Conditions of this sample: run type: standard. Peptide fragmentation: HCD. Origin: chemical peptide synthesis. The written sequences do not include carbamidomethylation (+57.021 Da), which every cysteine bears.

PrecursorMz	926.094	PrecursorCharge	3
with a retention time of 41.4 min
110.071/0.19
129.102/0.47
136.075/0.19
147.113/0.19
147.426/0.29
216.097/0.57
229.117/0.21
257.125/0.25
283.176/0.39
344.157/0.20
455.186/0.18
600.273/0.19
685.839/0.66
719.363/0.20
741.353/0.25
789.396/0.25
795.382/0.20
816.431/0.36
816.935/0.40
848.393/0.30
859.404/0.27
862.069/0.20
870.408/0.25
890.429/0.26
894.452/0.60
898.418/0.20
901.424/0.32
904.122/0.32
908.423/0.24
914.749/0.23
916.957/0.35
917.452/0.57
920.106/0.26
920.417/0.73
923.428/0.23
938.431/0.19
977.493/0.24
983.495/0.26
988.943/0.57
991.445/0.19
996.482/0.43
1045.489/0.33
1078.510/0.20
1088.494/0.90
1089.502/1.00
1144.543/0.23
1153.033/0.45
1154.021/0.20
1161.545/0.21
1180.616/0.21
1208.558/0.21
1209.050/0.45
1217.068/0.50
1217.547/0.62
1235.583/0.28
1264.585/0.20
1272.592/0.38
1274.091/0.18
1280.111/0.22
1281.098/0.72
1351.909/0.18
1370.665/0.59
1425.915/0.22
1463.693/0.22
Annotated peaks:
y_6: 789.396
y_8 +SD: 991.445
y_9 +P: 1088.494
y_12 +PGK: 1370.665
y_12 2+: 685.839
y_16 2+: 923.428
y_17 2+ +M: 988.943
y_18 2+ +L: 1045.489
y_20 2+ +QS: 1153.033
y_21 2+ +Q: 1217.068
y_22 2+ +Q: 1281.098
b_2 +SQ: 216.097
b_3 +Q: 344.157
b_5 +QQ: 600.273
b_21 2+: 1208.558
y_13-NH3 2+: 741.353
y_22-NH3 2+: 1272.592
b_4-NH3: 455.186
parent-H2O 3+: 920.106
parent-NH3 3+: 920.417
internal PGK: 283.176
y_9 iso1: 1089.502
b_21 2+ iso1: 1209.050
Ranked matches: {"SQQQQSLMESMQPGKPSDWELEGR": "near certain"}
Mods: none
Chemical formula: C115H182N34O42S2
Calculated monoisotopic mass: 2775.2592 Da
Share of listed intensity explained: 47%
Bond coverage: 12 of 23